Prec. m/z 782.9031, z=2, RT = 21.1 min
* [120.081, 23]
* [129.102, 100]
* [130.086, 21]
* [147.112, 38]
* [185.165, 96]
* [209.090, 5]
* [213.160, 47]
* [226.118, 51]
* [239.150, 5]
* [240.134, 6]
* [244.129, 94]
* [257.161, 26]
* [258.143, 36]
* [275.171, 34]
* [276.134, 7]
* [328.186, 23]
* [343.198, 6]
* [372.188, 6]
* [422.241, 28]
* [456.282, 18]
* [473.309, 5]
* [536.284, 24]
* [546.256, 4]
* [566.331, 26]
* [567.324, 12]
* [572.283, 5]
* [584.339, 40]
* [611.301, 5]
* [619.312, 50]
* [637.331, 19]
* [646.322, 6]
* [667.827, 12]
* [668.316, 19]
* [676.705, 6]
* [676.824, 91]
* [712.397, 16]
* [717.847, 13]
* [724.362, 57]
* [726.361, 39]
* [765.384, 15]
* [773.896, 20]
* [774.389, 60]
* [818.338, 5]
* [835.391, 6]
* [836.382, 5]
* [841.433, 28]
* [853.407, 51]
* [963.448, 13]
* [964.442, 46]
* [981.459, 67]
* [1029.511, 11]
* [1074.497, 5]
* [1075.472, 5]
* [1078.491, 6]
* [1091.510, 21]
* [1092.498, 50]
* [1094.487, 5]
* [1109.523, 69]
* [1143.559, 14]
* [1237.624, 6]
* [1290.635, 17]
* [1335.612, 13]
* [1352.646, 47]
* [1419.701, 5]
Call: IVDKQQESTNFQK
Certainty: secure
Modifications: none | Bonds covered: 12 of 12 | Neutral mass: 1563.792 Da
Peaks accounted for: 120.081 -> F immonium, 129.102 -> y1-H2O, 130.086 -> y1-NH3, 147.112 -> y1, 185.165 -> a2, 213.160 -> b2, 244.129 -> int DK, 257.161 -> y2-H2O, 258.143 -> y2-NH3, 275.171 -> y2, 276.134 -> int FQ, 328.186 -> b3, 343.198 -> int VDK, 372.188 -> int DKQ, 422.241 -> y3, 456.282 -> b4, 536.284 -> y4, 546.256 -> y9-H2O(2+), 566.331 -> b5-H2O, 572.283 -> b10(2+), 584.339 -> b5, 619.312 -> y10(2+), 637.331 -> y5, 667.827 -> y11-H2O(2+), 668.316 -> y11-NH3(2+), 676.824 -> y11(2+), 712.397 -> b6, 717.847 -> y12-NH3(2+), 724.362 -> y6, 726.361 -> y12(2+), 773.896 -> prec-H2O(2+), 774.389 -> prec-NH3(2+), 835.391 -> y7-H2O, 836.382 -> y7-NH3, 841.433 -> b7, 853.407 -> y7, 963.448 -> y8-H2O, 964.442 -> y8-NH3, 981.459 -> y8, 1029.511 -> b9, 1091.510 -> y9-H2O, 1092.498 -> y9-NH3, 1109.523 -> y9, 1143.559 -> b10, 1237.624 -> y10, 1290.635 -> b11, 1335.612 -> y11-NH3, 1352.646 -> y11

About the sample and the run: Proteolytic enzyme: trypsin.